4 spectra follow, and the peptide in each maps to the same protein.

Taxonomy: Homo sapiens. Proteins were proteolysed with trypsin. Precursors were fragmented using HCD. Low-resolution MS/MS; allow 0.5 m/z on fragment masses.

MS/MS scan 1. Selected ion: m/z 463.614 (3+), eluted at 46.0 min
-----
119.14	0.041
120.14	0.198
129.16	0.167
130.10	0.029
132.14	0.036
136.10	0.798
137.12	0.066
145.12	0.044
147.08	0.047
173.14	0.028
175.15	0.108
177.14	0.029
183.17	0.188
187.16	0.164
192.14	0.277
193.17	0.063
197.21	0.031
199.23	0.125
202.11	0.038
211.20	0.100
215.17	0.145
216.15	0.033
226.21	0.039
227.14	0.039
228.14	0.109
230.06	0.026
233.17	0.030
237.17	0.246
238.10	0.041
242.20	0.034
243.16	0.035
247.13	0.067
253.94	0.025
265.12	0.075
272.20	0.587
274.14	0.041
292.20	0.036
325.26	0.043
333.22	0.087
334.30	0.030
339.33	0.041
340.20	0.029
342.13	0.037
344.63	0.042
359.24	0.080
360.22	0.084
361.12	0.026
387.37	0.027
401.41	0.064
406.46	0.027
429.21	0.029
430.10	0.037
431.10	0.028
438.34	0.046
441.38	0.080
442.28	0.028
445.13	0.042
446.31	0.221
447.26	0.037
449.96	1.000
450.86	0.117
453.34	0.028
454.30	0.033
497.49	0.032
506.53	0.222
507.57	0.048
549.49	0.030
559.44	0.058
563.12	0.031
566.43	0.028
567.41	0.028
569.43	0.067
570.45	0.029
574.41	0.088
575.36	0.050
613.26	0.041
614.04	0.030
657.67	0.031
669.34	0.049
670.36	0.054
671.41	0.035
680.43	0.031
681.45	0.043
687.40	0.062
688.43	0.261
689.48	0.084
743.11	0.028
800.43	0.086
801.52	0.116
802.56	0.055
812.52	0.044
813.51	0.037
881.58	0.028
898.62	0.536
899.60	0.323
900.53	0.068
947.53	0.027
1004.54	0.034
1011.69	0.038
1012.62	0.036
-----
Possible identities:
1) YTIIPLNKISAR - 99%
Ion assignments: y1 at 175.15, y3 at 333.22, y4 at 446.31, y5 at 574.41, y6 at 688.43, y7 at 801.52, y8 at 898.62, y8^2 at 449.96, y9 at 1011.69, y9^2 at 506.53, b2 at 265.12, y2-H2O at 228.14, b2-H2O at 247.13, b3-H2O at 360.22, a2 at 237.17, Imm-Y at 136.10, b3-H2O iso1 at 361.12, y4 iso1 at 447.26, y6 iso1 at 689.48, y7 iso1 at 802.56, y8 iso1 at 899.60

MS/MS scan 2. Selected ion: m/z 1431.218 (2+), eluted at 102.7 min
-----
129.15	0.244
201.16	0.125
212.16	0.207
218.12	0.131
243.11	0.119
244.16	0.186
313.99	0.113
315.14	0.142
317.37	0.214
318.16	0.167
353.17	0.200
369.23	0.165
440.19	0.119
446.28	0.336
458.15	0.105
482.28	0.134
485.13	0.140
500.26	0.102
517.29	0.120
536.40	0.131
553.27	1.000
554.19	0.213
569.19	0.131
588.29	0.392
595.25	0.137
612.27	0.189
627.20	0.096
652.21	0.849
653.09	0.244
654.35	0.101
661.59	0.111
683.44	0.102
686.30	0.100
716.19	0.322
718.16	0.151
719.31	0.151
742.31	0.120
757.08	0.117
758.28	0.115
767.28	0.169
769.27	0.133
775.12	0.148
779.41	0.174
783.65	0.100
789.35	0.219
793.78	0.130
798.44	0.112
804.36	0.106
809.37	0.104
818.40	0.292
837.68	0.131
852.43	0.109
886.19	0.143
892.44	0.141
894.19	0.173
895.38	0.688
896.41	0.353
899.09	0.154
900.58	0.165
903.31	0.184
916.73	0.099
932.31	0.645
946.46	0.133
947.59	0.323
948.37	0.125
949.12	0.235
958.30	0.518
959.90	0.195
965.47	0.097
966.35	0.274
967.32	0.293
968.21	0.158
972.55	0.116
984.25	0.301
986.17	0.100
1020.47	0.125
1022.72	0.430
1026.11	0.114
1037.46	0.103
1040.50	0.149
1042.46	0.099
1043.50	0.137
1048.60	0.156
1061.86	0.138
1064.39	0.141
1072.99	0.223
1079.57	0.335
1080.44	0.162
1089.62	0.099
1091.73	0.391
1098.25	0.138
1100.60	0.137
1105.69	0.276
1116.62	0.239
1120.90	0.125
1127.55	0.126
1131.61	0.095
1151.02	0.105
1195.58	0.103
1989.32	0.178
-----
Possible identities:
1) [Gln->pyro-Glu]-QQLEAVNEAIKSYESQIEVMAAEVAK - 99%
Ion assignments: y2 at 218.12, y4 at 446.28, y5 at 517.29, y6 at 588.29, y8 at 818.40, y9 at 947.59, y18^2 at 984.25, y19^2 at 1048.60, y20^2 at 1105.69, b3 at 353.17, b4 at 482.28, b5 at 553.27, b6 at 652.21, b8 at 895.38, b9 at 966.35, b10 at 1079.57, b17^2 at 958.30, b18^2 at 1022.72, y1-H2O at 129.15, y2-NH3 at 201.16, y5-NH3 at 500.26, y10-NH3 at 1043.50, a2 at 212.16, b5 iso1 at 554.19, b6 iso1 at 653.09, b8 iso1 at 896.41, b10 iso1 at 1080.44

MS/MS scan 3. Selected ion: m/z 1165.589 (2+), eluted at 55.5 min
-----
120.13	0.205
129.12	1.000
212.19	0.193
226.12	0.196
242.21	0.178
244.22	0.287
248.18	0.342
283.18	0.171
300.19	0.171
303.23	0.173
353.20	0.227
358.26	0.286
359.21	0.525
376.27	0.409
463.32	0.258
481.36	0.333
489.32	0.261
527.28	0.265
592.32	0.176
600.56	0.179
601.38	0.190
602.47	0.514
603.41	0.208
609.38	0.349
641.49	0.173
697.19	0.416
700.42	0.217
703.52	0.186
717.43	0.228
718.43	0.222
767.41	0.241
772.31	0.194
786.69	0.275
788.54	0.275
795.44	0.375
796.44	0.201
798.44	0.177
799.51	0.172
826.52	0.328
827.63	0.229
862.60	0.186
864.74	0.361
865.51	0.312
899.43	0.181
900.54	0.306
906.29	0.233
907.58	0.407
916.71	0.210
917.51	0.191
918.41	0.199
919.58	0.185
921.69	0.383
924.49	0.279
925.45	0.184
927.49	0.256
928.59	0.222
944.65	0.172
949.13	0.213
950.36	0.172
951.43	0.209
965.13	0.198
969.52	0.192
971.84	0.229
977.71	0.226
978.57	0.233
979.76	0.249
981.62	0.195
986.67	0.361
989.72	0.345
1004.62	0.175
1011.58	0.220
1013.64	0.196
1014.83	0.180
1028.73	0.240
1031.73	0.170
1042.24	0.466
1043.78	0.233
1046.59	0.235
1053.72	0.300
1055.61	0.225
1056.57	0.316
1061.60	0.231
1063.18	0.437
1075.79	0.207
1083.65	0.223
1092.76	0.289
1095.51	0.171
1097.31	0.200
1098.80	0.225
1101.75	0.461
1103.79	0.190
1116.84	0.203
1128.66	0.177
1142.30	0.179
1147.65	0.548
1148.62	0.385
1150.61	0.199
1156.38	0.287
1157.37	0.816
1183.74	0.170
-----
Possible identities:
1) [Gln->pyro-Glu]-QLKQQWEMKTEEADLLQTK - 99%
Ion assignments: y2 at 248.18, y3 at 376.27, y4 at 489.32, y5 at 602.47, y6 at 717.43, y7 at 788.54, y8 at 917.51, y9 at 1046.59, y10 at 1147.65, y16^2 at 989.72, y17^2 at 1053.72, b3 at 353.20, b4 at 481.36, b5 at 609.38, b6 at 795.44, b7 at 924.49, b8 at 1055.61, b15^2 at 921.69, b17^2 at 1042.24, y1-H2O at 129.12, y3-H2O at 358.26, y6-NH3 at 700.42, y8-NH3 at 900.54, b4-H2O at 463.32, b5-NH3 at 592.32, a6 at 767.41, y5 iso1 at 603.41, b6 iso1 at 796.44, b7 iso1 at 925.45, y10 iso1 at 1148.62

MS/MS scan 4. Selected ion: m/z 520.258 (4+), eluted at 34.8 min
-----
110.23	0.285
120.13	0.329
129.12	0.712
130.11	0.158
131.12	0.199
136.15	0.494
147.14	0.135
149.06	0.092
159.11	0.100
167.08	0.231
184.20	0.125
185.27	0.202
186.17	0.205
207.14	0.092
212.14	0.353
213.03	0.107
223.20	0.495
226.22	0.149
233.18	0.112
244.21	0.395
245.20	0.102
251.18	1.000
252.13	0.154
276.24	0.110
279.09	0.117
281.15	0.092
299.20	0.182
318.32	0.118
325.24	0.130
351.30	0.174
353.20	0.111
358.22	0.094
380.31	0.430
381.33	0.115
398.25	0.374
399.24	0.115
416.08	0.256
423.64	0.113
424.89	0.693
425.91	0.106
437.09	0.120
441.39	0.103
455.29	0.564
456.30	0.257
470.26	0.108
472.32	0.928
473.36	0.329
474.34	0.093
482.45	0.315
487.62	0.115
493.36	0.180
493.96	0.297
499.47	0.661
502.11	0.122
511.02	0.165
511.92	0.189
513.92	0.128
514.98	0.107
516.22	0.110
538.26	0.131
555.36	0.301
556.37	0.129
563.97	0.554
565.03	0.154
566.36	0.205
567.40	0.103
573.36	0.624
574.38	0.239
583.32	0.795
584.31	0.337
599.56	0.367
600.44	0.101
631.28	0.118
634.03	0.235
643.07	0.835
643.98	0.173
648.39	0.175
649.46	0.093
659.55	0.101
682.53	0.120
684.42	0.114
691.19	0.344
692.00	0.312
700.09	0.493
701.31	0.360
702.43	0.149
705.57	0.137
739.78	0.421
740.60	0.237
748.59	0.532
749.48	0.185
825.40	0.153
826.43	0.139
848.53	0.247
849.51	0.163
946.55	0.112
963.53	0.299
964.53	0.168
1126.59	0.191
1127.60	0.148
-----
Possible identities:
1) HLFGQPNSAYDFKTNNPK - 99%
Ion assignments: y1 at 147.14, y2 at 244.21, y3 at 358.22, y4 at 472.32, y5 at 573.36, y7 at 848.53, y7^2 at 424.89, y8 at 963.53, y8^2 at 482.45, y9 at 1126.59, y9^2 at 563.97, y10^2 at 599.56, y11^2 at 643.07, y12^2 at 700.09, y13^2 at 748.59, y13^3 at 499.47, b2 at 251.18, b3 at 398.25, b4 at 455.29, b5 at 583.32, b8^2 at 441.39, y1-H2O at 129.12, y2-H2O at 226.22, y6-NH3 at 684.42, b2-H2O at 233.18, a2 at 223.20, Imm-F at 120.13, Imm-Y at 136.15, b3 iso1 at 399.24, y4 iso1 at 473.36, y5 iso1 at 574.38, b5 iso1 at 584.31, y7 iso1 at 849.51, y8 iso1 at 964.53, y9 iso1 at 1127.60

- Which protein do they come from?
  Structural maintenance of chromosomes protein 2 (SMC2, O95347).

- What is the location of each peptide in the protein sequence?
  YTIIPLNKISAR (573-584), QLKQQWEMKTEEADLLQTK (714-732), QQLEAVNEAIKSYESQIEVMAAEVAK (838-863), HLFGQPNSAYDFKTNNPK (946-963).

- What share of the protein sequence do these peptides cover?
  Coverage = 75/1197 residues = 6%.